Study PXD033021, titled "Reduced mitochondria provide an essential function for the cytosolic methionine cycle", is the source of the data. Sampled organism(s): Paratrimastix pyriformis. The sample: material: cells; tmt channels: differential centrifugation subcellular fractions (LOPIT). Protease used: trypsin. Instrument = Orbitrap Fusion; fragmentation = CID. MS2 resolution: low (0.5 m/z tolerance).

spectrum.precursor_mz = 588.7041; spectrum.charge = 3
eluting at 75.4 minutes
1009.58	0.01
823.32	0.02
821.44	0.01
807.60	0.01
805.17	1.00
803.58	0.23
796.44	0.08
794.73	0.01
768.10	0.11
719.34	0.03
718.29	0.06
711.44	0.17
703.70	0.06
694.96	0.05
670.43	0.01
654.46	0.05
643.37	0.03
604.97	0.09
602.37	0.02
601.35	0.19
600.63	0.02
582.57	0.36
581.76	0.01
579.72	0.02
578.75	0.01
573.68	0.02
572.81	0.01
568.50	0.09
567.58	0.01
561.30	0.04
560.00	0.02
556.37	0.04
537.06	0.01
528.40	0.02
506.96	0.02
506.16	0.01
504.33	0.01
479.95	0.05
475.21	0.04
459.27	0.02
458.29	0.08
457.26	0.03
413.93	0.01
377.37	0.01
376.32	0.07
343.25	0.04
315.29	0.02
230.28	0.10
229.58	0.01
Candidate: (+229.16)-LNVSYK(+229.16)PQK(+229.16) (confidence 99%)
Modified residues: a TMT 6/10/11-plex tag on the N-terminus, a TMT 6/10/11-plex tag on K6 and a TMT 6/10/11-plex tag on K9
Elemental formula: C73[13C]12H141N16[15N]3O20
Precursor mass error: -0.5 ppm
Intensity explained: 36%
Cleavages seen: 7 of 8
Source protein: ATP-binding cassette sub-family E member 1 (PAPYR_11696, A0ABQ8U5P2)
Precursor neutral mass: 1763.090 Da
Residues the ladder does not order: P7-Q8
Peak assignments: {"343.25": "b1+", "376.32": "y1+", "377.37": "y1+ M+1", "457.26": "b2+", "479.95": "y4++", "556.37": "b3+", "561.30": "y5++", "582.57": "b6++", "601.35": "y3+", "602.37": "y3+ M+1", "604.97": "y6++", "643.37": "b4+", "654.46": "y7++", "694.96": "b8++", "711.44": "y8++"}